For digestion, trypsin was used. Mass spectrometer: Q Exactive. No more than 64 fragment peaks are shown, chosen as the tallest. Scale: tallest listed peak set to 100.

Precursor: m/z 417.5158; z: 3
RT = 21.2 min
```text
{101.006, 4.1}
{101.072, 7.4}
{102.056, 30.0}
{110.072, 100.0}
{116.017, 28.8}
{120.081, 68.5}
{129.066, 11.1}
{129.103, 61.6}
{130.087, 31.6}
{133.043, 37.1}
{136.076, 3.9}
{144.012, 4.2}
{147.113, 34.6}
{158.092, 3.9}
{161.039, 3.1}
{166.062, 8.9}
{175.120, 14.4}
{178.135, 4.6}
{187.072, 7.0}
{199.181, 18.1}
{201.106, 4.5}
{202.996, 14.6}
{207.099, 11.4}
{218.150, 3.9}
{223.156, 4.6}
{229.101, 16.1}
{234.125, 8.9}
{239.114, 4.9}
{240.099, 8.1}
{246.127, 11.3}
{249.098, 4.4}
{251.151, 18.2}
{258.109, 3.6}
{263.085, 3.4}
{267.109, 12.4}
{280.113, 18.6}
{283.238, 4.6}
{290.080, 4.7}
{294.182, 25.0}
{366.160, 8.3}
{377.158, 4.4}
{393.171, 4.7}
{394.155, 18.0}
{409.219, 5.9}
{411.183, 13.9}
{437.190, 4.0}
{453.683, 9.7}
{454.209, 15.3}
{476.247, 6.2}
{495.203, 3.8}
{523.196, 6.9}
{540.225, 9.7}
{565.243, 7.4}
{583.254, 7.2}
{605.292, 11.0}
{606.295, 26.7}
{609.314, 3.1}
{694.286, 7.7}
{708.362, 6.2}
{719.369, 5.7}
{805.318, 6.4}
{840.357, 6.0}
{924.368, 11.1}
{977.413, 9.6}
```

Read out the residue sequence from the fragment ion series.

The precursor appears at m/z 417.5158 with charge 3+; its neutral mass is 1249.526 Da.

Start at 19.018 (water plus a proton) and follow the y series from the C-terminus:
y1 147.113: +128.095 = K
y2 294.182: +147.069 = F
y3 454.209: +160.027 = C(+57.02)
y4 583.254: +129.045 = E
y6 840.357: +257.103 = maybe A + W, or C(+57.02) + P, or E + Q; order not shown
y7 977.413: +137.056 = H
From: last y ion; to: whole peptide (MH+); difference: 273.12 = maybe C(+57.02) + L/I, or S + W; order not shown

b ladder, starting at 1.007 for a proton, read from the N-terminus:
b? 411.183: +410.176 = residues not identified by this step
b? 540.225: +129.042 = E

Between the cleavages of b 540.225 and y 583.254, by the precursor mass: 128.06 = Q

Combined: [gap 273.12]HEQEC[Carbamidomethyl]FK. These steps give only the mass of each gap.

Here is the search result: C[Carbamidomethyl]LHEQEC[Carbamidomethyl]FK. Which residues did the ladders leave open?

273.12 Da is C[Carbamidomethyl]L, whose residues add up to 273.115.
Whole peptide: calculated 1249.522 Da, measured 1249.526.

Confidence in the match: 0.99
Assigned peaks: 147.113 = y1, 294.182 = y2, 454.209 = y3, 583.254 = y4, 840.357 = y6, 977.413 = y7, 411.183 = b3, 540.225 = b4, 129.103 = y1-H2O, 130.087 = y1-NH3, 437.190 = y3-NH3, 565.243 = y4-H2O, 694.286 = y5-NH3, 393.171 = b3-H2O, 133.043 = a1, 246.127 = a2, 223.156 = int(LH-CO), 239.114 = int(HE-CO), 240.099 = int(EQ-H2O), 249.098 = int(HE-H2O), 251.151 = int(LH), 258.109 = int(EQ), 267.109 = int(HE), 290.080 = int(EC[Carbamidomethyl]), 101.072 = immonium Q, 102.056 = immonium E, 110.072 = immonium H, 120.081 = immonium F